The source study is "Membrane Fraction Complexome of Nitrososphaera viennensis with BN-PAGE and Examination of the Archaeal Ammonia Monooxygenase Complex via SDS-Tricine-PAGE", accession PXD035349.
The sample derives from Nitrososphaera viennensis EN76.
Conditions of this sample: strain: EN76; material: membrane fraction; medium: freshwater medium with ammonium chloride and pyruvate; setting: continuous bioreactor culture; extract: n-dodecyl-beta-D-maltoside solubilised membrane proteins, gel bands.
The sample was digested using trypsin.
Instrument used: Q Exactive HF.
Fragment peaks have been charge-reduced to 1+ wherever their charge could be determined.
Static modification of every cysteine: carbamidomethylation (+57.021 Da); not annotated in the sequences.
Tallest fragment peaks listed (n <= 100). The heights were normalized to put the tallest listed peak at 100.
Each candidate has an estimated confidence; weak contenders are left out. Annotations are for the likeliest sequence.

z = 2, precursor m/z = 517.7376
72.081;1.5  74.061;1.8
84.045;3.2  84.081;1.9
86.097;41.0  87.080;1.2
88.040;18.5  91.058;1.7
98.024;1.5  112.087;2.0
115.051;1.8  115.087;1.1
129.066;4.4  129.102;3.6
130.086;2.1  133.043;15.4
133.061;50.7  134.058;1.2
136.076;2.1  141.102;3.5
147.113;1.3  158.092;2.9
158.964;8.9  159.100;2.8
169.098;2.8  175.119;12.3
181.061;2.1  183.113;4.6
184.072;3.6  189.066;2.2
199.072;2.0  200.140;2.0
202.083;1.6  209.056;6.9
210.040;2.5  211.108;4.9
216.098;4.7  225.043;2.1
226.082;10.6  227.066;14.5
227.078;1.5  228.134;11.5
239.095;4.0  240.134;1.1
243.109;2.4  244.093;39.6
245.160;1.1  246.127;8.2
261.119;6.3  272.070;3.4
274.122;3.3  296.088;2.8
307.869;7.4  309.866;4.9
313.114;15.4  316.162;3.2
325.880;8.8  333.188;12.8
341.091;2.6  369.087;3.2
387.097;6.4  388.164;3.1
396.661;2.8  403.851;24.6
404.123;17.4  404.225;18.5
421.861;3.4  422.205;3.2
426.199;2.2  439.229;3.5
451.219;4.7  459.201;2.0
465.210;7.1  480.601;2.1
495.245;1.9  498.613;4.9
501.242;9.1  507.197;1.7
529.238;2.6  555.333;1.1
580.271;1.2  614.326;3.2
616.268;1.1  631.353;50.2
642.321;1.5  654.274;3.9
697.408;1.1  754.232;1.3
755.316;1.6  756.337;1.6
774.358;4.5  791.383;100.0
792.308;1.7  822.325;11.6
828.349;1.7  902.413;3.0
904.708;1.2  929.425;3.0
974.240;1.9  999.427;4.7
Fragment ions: 791.383 = y7 | 631.353 = y6 | 86.097 = L/I immonium | 244.093 = b2 | 88.040 = a1 | 404.225 = y4 | 404.123 = b3 | 133.043 = C(cam) immonium | 227.066 = b2-NH3 | 333.188 = y3 | 175.119 = y1 | 228.134 = int(IN) | 226.082 = b2-H2O | 501.242 = y5-NH3 | 246.127 = int(CI-CO) | 387.097 = b3-NH3 | 451.219 = y8-H2O++ | 216.098 = a2 | 774.358 = y7-NH3 | 129.066 = int(AG) | 274.122 = int(CI) | 316.162 = y3-NH3 | 614.326 = y6-NH3 | 84.045 = Q-NH3 immonium | 388.164 = int(CIN) | 902.413 = y8-NH3 | 158.092 = y1-NH3 | 243.109 = int(NAG) | 112.087 = R-NH3 immonium | 459.201 = int(CINA) | 200.140 = int(IN-CO) | 74.061 = T immonium
Sequences that fit:
* DQCINAGTR: almost certain, 99%
Formula: C39H67N15O16S
Monoisotopic mass: 1033.4611 Da
Error: -0.4 ppm
Intensity explained: 61%
Bond coverage: 5 of 8
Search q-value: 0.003
Stretches of unproven order: D1-Q2, I4-N5, G7-T8